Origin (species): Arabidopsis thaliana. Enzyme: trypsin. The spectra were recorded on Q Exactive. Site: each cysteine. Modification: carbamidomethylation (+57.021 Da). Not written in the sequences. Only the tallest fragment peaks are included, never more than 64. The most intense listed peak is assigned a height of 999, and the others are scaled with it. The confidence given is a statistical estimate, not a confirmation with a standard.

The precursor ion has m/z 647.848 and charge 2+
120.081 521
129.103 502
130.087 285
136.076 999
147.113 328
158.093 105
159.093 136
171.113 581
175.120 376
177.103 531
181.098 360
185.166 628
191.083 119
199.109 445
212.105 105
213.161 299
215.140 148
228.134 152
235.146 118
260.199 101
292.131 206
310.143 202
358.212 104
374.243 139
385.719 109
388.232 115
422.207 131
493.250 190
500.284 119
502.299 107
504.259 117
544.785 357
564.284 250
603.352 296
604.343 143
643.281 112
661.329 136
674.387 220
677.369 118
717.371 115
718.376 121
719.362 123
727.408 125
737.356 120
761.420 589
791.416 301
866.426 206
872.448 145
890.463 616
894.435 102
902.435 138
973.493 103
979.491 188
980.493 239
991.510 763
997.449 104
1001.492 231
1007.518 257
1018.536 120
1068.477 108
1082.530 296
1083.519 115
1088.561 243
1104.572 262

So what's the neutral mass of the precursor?
It is 1293.681 Da, since (m/z − 1.00728) × 2 gives that value.

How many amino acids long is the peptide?
Number of residues: 11.

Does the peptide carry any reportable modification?
Yes, the peptide is modified: oxidation on M9.

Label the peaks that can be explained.
| m/z | ion |
|---|---|
| 129.10 | y1-H2O |
| 130.09 | y1-NH3 |
| 136.08 | immonium Y |
| 147.11 | y1 |
| 185.17 | a2 |
| 213.16 | b2 |
| 358.21 | b3-H2O |
| 422.21 | y3 |
| 493.25 | y4 |
| 500.28 | y5-CH4SO |
| 564.28 | y5 |
| 677.37 | y6 |
| 791.42 | y7 |
| 902.44 | y8-NH3 |
| 1018.54 | y9-CH4SO |
| 1082.53 | y9 |

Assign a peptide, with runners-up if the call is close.
VLYQNLAAM[Oxidation]QK (confident, 99%)